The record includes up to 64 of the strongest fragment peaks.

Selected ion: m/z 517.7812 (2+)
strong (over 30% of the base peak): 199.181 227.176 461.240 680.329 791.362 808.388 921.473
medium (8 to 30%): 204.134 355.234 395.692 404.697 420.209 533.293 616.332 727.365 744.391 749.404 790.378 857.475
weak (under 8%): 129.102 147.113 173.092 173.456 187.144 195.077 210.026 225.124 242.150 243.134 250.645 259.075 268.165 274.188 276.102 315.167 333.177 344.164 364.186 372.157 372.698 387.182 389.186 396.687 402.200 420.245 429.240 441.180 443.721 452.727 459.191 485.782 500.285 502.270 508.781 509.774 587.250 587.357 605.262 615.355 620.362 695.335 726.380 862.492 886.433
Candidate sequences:
  ILQM(ox)LSEGK [0.99]
Modified residues: oxidation on M4
Molecular formula: C44H79N11O15S
Calculated monoisotopic mass: 1033.5478 Da
Cleavages seen: 8 of 8
Protein's organism: Dehalococcoides mccartyi
Peaks accounted for:
129.102	y1-H2O
147.113	y1
199.181	a2
204.134	y2
227.176	b2
242.150	internal LQ
276.102	internal QM(ox)
315.167	y3-H2O
333.177	y3
355.234	b3
372.698	y7-CH4SO++
389.186	internal LQM(ox)
395.692	y7-H2O++
402.200	y4-H2O
404.697	y7++
420.209	y4
429.240	y8-CH4SO++
452.727	y8-NH3++
461.240	y8++
485.782	precursor-CH4SO++
502.270	b4
508.781	precursor-H2O++
533.293	y5
587.357	a5
615.355	b5
616.332	y6-CH4SO
680.329	y6
744.391	y7-CH4SO
790.378	y7-H2O
791.362	y7-NH3
808.388	y7
857.475	y8-CH4SO
921.473	y8

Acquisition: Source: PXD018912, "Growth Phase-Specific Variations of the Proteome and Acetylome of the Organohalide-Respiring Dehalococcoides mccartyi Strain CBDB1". Species: Dehalococcoides mccartyi CBDB1. Recorded for this sample: strain: CBDB1; material: cells; medium: carbonate-buffered synthetic medium with acetate, hydrogen and 1,2,3-trichlorobenzene. Digestion of the proteins employed trypsin.